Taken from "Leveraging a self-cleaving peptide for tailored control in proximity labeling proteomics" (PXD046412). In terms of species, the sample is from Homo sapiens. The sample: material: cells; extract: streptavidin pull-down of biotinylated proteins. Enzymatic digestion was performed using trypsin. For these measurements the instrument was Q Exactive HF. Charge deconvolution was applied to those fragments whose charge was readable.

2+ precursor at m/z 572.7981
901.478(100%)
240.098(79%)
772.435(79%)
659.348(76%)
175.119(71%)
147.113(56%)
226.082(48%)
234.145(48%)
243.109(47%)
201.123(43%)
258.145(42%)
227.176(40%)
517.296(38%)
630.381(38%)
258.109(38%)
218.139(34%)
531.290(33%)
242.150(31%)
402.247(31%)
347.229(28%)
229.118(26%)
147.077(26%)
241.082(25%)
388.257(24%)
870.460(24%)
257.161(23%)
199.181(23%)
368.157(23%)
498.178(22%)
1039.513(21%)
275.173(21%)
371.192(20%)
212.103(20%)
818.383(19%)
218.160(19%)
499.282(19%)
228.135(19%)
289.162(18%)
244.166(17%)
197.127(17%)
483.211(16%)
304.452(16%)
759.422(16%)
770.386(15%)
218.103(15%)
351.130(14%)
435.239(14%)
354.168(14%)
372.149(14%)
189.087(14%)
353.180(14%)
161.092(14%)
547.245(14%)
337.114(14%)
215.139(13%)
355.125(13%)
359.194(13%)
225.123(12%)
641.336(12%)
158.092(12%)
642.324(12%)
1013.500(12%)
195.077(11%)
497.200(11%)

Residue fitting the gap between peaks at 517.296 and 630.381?
Here the gap is 113.085, a match for leucine or isoleucine (L/I) with its residue mass of 113.084.

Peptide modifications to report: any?
No, there is none to report.

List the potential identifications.
EQQEIELQK 0.99

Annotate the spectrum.
147.113 -> y1, 275.173 -> y2, 388.257 -> y3, 517.296 -> y4, 630.381 -> y5, 759.422 -> y6, 258.109 -> b2, 257.161 -> y2-H2O, 258.145 -> y2-NH3, 499.282 -> y4-H2O, 870.460 -> y7-NH3, 435.239 -> y7-H2O^2+, 240.098 -> b2-H2O, 241.082 -> b2-NH3, 368.157 -> b3-H2O, 497.200 -> b4-H2O, 498.178 -> b4-NH3, 353.180 -> internal-QEI-H2O, 371.192 -> internal-QEI

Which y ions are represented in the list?
y1, y2, y3, y4, y5 and y6.

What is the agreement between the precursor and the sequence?
Since the calculated m/z is 572.7959, the error works out to +3.9 ppm.

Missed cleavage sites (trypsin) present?
Missed cleavages: none.

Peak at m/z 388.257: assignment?
m/z 388.257 is y3: the last 3 residues (LQK), charge 1+.